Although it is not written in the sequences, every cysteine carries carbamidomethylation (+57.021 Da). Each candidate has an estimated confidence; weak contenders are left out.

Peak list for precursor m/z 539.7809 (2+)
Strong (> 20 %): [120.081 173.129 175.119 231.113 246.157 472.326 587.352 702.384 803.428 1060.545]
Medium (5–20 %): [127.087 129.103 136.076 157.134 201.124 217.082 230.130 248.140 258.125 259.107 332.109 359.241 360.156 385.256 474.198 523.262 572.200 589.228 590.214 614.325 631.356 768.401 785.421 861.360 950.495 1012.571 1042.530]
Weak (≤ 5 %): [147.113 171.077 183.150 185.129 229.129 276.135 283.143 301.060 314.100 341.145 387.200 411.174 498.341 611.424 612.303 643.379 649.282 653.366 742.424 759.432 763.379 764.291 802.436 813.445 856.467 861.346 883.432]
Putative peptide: QFTDDLIAR, very high, 99%
Mods: none; Elemental formula: C47H75N13O16; Backbone bonds with an ion: 8 of 8; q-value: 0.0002; Order not fixed by the main ion series: none
Peak annotations: {"175.12": "y1", "246.16": "y2", "359.24": "y3", "472.33": "y4", "587.35": "y5", "702.38": "y6", "803.43": "y7", "950.50": "y8", "276.14": "b2", "229.13": "y2-NH3", "785.42": "y7-H2O", "258.13": "b2-H2O", "259.11": "b2-NH3", "360.16": "b3-NH3", "474.20": "b4-H2O", "589.23": "b5-H2O", "590.21": "b5-NH3", "248.14": "a2", "157.13": "int(IA-CO)", "185.13": "int(IA)", "217.08": "int(TD)", "314.10": "int(TDD-H2O)", "332.11": "int(TDD)", "120.08": "immonium F"}

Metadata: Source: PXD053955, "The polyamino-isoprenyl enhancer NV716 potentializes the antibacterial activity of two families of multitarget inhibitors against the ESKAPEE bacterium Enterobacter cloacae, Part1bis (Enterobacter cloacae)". The material is from Enterobacter cloacae. Experimental condition: strain: ATCC 23355; material: cell lysate; extract: streptavidin enrichment of click-labelled proteins. Enzyme: trypsin. Mass spectrometer used: Q Exactive Plus. Where isotope peaks gave a fragment's charge, it was converted to its singly charged m/z.